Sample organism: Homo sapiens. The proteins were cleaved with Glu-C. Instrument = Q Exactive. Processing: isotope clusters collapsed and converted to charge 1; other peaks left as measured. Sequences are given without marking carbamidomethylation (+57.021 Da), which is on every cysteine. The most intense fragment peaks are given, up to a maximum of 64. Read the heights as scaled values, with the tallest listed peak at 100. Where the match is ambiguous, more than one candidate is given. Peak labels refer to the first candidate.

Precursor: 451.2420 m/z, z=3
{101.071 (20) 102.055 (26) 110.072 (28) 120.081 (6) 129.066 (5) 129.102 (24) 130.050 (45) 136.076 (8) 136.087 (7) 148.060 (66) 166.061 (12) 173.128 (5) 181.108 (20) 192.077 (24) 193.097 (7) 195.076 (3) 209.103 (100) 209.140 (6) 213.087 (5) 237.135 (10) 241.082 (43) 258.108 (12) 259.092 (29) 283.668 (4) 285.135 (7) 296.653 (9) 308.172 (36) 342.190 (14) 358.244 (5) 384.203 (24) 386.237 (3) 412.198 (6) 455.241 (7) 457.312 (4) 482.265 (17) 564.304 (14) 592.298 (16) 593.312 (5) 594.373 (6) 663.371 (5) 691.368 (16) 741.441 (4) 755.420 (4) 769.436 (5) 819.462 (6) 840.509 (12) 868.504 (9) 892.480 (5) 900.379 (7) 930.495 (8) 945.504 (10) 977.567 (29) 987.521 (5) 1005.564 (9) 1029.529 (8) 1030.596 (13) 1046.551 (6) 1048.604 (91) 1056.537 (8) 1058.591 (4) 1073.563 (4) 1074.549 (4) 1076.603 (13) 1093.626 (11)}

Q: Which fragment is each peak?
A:
  101.071 Imm-Q
  102.055 Imm-E
  110.072 Imm-H
  120.081 Imm-F
  130.050 y(1)-H2O
  148.060 y(1)
  181.108 a(2)
  209.103 b(2)
  209.140 int(HV-CO)
  237.135 int(HV)
  258.108 y(2)-H2O
  259.092 y(2)-NH3
  285.135 int(FH)
  296.653 b(5)++
  308.172 b(3)
  384.203 int(HVF)
  386.237 int(KGSL)
  455.241 b(4)
  482.265 b(9)++
  564.304 a(5)
  592.298 b(5)
  663.371 a(6)
  691.368 b(6)
  819.462 b(7)
  945.504 b(9)-H2O
  1048.604 a(10)
  1058.591 b(10)-H2O
  1076.603 b(10)

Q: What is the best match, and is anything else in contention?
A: AHVFHVKGSLQE
Estimated probability: 99%
Competing matches: none